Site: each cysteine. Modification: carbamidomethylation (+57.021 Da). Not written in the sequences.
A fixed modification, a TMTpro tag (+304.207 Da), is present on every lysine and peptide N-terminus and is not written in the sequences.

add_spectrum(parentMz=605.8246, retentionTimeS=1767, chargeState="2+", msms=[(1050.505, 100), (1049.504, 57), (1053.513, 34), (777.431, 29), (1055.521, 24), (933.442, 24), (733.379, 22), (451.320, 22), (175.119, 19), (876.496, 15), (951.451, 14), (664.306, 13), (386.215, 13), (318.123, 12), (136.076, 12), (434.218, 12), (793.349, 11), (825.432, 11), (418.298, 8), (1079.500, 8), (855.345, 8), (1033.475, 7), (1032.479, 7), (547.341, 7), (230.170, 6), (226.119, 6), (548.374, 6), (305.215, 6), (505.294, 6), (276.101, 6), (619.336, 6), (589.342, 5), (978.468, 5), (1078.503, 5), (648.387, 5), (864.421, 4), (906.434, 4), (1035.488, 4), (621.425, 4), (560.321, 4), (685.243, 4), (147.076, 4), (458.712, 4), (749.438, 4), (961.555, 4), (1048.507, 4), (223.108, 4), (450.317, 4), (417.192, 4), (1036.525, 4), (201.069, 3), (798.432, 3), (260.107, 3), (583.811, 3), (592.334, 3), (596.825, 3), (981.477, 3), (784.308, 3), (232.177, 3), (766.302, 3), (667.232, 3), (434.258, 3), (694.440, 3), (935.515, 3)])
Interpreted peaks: 175.119 y1; 434.218 y3; 664.306 y5; 793.349 y6; 418.298 b1; 547.341 b2; 648.387 b3; 777.431 b4; 876.496 b5; 1036.525 b6; 318.123 y2-NH3; 417.192 y3-NH3; 749.438 a4; 305.215 tag ion
Match: IETEVCR (0.99)
Modifications: only the fixed ones
Precursor mass error: -0.1 ppm
Explained intensity: 23%
Bonds covered: 6 of 6
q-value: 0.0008
Protein: Centromere/kinetochore protein zw10 homolog (Zw10, O54692)
Species: Mus musculus
Precursor neutral mass: 1209.635 Da
Stretches of unproven order: none

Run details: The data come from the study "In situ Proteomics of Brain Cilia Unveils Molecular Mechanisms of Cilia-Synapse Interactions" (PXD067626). Organism of origin: Mus musculus. The sample: extract: streptavidin-enriched biotinylated proteins; fraction: fraction 2. Proteins were digested with trypsin. Peptides were fragmented with HCD.